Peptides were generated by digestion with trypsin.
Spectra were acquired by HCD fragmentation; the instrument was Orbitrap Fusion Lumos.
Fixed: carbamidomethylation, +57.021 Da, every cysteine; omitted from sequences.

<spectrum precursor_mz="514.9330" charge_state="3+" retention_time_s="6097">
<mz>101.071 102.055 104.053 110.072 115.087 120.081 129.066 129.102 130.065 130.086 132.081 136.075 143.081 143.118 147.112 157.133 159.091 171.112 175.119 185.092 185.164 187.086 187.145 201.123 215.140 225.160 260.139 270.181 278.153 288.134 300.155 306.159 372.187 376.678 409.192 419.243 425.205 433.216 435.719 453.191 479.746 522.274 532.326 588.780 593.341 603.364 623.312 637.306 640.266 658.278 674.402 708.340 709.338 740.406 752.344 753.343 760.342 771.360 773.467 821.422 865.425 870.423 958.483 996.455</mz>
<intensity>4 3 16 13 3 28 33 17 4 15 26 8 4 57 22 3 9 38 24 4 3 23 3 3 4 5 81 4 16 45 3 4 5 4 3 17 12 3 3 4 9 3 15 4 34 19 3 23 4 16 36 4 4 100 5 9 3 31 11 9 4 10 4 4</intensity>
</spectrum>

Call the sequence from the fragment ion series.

Precursor m/z 514.9330 at 3+ works out to 1541.777 Da neutral mass.

The y series goes from the C-terminus, and its starting value is water plus a proton (19.018):
y1 147.112: +128.094 = K
y2 278.153: +131.041 = M
y3 409.192: +131.039 = M
y4 522.274: +113.082 = L/I
y5 637.306: +115.032 = D
y6 708.340: +71.034 = A
y7 821.422: +113.082 = L/I
y8 958.483: +137.061 = H
The gap from the last y ion to the whole peptide (MH+) is 584.30, which corresponds to residues not identified by this step

b ladder, read from the N-terminal end, beginning with a proton (1.007):
b2 171.112: +170.105 = tentatively A + V, or G + L/I, order unknown
b3 270.181: +99.069 = V

Joining the ladders at b 270.181 and y 958.483: 315.13 = tentatively E + W, order unknown

These steps get as far as {170.105}V{315.13}HLADLMMK, leaving the gaps open. I and L are not distinguished.

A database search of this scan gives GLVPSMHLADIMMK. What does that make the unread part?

GL weighs 170.106, for the gap of 170.105.
PSM weighs 315.125, for the gap of 315.13.
The peptide's calculated mass is 1541.777 Da.

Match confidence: 99%
Fragment matches: Imm-M 104.053 | Imm-H 110.072 | y1-H2O 129.102 | y1-NH3 130.086 | a2 143.118 | y1 147.112 | b2 171.112 | b3 270.181 | y2 278.153 | internal LAD 300.155 | y3 409.192 | y11 3+ 425.205 | internal PSMH 453.191 | y8 2+ 479.746 | y4 522.274 | y10 2+ 588.780 | y5 637.306 | y6 708.340 | y7 821.422 | y8 958.483
Probably mixed in: EGDREAIVAALLMR/3 at m/z 515.28, with y1 175.119 | y2 306.159 | y3 419.243 | y4 532.326 | y5 603.364 | b6 658.278 | y6 674.402 | b7 771.360 | y7 773.467